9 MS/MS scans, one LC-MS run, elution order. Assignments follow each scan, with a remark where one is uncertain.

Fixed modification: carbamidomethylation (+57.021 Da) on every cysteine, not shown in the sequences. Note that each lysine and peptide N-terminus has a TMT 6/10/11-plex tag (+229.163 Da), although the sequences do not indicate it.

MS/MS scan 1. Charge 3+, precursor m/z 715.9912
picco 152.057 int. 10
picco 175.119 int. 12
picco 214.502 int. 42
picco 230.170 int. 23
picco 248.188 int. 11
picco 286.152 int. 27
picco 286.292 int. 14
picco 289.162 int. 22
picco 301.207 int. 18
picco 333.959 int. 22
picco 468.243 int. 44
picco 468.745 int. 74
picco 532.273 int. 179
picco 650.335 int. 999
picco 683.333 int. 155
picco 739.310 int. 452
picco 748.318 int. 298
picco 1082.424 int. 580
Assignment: ASFDERQPY(+79.97)AHMNGGR isolated at M+1 [very likely]
Assigned peaks: 175.12 [y1]; 289.16 [y3]; 1082.42 [y9]; 748.32 [y12^2]; 301.21 [b1]; 650.34 [b4]; 468.24 [b6^2]; 532.27 [b7^2]; 739.31 [y12-H2O^2]; 286.15 [int. ER]; 230.17 [whole tag]; 468.75 [b6^2 iso1]

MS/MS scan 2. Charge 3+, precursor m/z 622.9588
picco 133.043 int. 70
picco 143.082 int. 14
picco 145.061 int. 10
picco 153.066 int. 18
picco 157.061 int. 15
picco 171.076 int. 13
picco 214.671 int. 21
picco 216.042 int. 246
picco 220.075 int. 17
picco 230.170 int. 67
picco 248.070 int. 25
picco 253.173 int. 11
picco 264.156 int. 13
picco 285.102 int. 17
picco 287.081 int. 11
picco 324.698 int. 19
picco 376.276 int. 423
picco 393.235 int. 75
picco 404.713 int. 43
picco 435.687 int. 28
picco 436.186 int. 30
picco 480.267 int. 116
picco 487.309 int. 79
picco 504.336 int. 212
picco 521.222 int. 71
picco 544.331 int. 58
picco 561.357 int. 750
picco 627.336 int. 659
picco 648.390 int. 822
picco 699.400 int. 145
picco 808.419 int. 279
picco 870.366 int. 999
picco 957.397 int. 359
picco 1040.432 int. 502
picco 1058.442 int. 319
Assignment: YSFY(+79.97)STCSGQK isolated at M+1 [near certain]
Assigned peaks: 376.28 [y1]; 504.34 [y2]; 561.36 [y3]; 648.39 [y4]; 324.70 [y4^2]; 808.42 [y5]; 404.71 [y5^2]; 393.24 [b1]; 480.27 [b2]; 627.34 [b3]; 870.37 [b4]; 957.40 [b5]; 1058.44 [b6]; 487.31 [y2-NH3]; 544.33 [y3-NH3]; 1040.43 [b6-H2O]; 145.06 [int. SG]; 220.08 [int. CS-CO]; 248.07 [int. CS]; 133.04 [imm C(cam)]; 216.04 [imm Y(ph)]; 230.17 [whole tag]

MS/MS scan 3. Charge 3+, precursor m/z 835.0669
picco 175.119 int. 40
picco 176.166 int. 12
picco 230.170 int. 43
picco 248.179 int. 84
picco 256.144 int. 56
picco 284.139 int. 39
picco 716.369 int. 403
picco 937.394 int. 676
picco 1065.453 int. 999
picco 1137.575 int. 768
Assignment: TY(+79.97)SFEQPWPNARPATQSGR isolated at M+1 [toss-up]
Assigned peaks: 175.12 [y1]; 716.37 [y7]; 937.39 [b5]; 1065.45 [b6]; 1137.58 [y11-NH3]; 256.14 [int. PW-CO]; 284.14 [int. PW]; 230.17 [whole tag]

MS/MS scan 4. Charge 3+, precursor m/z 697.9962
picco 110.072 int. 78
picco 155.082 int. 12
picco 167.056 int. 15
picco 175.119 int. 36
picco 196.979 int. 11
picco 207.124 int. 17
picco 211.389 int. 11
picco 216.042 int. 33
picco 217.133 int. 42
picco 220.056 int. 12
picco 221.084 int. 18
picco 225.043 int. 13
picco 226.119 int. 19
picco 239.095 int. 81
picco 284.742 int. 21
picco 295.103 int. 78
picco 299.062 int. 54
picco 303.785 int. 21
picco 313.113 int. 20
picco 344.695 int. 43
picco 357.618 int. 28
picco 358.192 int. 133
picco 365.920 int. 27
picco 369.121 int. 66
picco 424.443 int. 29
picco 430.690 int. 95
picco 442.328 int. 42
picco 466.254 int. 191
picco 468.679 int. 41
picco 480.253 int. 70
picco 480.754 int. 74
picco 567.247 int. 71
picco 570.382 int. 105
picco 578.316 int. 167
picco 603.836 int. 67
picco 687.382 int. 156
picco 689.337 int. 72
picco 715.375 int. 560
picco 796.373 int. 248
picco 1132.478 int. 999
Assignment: FNSHPFPGAAGY(+79.97)PTYR isolated at M+1 [long shot]; or FNSHPFPGAAGYPTY(+79.97)R isolated at M+1 [long shot]
The site of the modification is ambiguous.
Assigned peaks for the first candidate: 175.12 [y1]; 1132.48 [y10]; 578.32 [b3]; 715.38 [b4]; 358.19 [b4^2]; 480.25 [b6^2]; 687.38 [a4]; 155.08 [int. PG]; 226.12 [int. PGA]; 110.07 [imm H]; 216.04 [imm Y(ph)]; 480.75 [b6^2 iso1]

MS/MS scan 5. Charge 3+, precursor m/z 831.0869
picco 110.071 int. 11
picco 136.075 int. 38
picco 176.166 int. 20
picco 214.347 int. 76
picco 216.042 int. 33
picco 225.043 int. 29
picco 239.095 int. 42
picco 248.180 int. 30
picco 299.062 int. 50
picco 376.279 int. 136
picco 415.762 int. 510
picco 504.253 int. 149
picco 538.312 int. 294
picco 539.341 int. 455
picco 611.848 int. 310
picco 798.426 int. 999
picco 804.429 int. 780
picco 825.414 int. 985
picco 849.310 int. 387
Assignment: QKDGTSFGEY(+79.97)GGWYK isolated at M+1 [very likely]
Assigned peaks: 376.28 [y1]; 539.34 [y2]; 415.76 [b3^2]; 538.31 [b6^2]; 611.85 [b7^2]; 136.08 [imm Y]; 216.04 [imm Y(ph)]

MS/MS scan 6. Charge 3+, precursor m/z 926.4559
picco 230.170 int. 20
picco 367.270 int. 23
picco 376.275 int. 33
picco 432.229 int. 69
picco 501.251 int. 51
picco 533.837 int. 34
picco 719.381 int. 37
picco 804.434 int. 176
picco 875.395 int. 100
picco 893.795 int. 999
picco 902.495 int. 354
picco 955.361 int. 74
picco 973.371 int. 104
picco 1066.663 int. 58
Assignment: SDS(+79.97)ASSEPVGIY(+79.97)QGFEKK isolated at M+1 [likely]; or SDSAS(+79.97)SEPVGIY(+79.97)QGFEKK isolated at M+1 [long shot]
The site of the modification is ambiguous.
Assigned peaks for the first candidate: 376.28 [y1]; 367.27 [y2^2]; 1066.66 [y5]; 533.84 [y5^2]; 719.38 [y7^2]; 804.43 [y9^2]; 902.50 [y11^2]; 432.23 [b2]; 973.37 [b7]; 501.25 [b3-H3PO4]; 875.40 [b7-H3PO4]; 955.36 [b7-H2O]; 230.17 [whole tag]

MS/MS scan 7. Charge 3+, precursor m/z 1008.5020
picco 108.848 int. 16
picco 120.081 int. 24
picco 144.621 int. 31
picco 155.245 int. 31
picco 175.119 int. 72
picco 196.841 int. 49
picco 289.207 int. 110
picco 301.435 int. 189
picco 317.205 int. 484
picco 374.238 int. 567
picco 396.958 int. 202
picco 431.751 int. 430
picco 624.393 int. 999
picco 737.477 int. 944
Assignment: SPPLIGSESAY(+79.97)ESFLSADDKASGR isolated at M+1 [toss-up]; or SPPLIGS(+79.97)ESAYESFLSADDKASGR isolated at M+1 [long shot]; or SPPLIGSES(+79.97)AYESFLSADDKASGR isolated at M+1 [long shot]; or SPPLIGSESAYESFLS(+79.97)ADDKASGR isolated at M+1 [long shot]
The site of the modification is ambiguous.
Assigned peaks for the first candidate: 175.12 [y1]; 374.24 [y5^2]; 431.75 [y6^2]; 317.21 [b1]; 624.39 [b4]; 737.48 [b5]; 289.21 [a1]; 120.08 [imm F]

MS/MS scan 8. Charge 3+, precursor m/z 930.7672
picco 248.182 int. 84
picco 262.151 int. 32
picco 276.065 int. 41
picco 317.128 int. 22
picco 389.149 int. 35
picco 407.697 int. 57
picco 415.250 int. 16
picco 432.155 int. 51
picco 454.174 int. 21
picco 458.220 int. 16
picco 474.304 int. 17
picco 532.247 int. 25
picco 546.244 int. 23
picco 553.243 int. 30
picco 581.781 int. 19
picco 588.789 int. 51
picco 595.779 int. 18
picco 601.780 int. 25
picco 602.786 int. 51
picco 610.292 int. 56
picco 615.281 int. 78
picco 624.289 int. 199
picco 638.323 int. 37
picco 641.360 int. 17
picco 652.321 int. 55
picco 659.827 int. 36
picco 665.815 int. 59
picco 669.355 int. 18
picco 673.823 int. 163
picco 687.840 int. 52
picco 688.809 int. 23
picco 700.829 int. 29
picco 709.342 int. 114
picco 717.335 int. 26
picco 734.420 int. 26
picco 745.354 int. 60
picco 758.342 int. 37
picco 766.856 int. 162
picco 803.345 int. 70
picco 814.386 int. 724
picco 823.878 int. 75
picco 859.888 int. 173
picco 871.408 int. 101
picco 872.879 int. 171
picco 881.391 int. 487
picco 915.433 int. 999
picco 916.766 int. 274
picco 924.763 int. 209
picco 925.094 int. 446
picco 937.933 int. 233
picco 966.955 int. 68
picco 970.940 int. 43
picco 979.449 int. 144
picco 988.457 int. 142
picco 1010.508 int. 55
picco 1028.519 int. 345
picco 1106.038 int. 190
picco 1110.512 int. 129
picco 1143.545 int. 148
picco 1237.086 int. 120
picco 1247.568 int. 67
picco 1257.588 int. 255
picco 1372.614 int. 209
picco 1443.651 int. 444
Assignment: unknown

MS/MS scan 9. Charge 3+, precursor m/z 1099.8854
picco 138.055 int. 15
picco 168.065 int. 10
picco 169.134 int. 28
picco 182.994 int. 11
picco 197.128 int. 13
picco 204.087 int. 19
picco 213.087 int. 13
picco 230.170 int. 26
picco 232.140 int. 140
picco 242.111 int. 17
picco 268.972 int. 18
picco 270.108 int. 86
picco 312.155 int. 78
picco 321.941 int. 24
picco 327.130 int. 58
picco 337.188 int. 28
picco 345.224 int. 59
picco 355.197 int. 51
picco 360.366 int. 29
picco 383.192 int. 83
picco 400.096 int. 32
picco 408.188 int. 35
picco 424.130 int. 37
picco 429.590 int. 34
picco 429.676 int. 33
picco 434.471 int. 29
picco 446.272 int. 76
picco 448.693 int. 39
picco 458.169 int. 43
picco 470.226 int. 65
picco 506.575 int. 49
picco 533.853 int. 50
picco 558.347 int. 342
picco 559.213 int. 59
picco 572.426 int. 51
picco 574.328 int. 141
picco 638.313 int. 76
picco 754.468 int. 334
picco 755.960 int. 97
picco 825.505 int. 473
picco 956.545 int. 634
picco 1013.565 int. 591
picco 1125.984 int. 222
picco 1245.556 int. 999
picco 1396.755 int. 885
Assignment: TVQPVAMGPDGLPVDASSVSNNY(+79.97)IQTLGR isolated at M+2 [very likely]
Assigned peaks: 232.14 [y2]; 345.22 [y3]; 446.27 [y4]; 574.33 [y5]; 1245.56 [y10]; 558.35 [b3]; 754.47 [b5]; 825.51 [b6]; 956.55 [b7]; 1013.57 [b8]; 169.13 [int. PV-CO]; 197.13 [int. PV]; 213.09 [int. PD]; 270.11 [int. GPD]; 312.16 [int. PVD]; 327.13 [int. GPDG]; 383.19 [int. PDGL]; 470.23 [int. PVDAS]; 230.17 [whole tag]

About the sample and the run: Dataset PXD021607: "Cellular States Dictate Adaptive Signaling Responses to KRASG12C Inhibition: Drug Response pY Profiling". organism=Homo sapiens. Proteins were digested with trypsin. For these measurements the instrument was Q Exactive.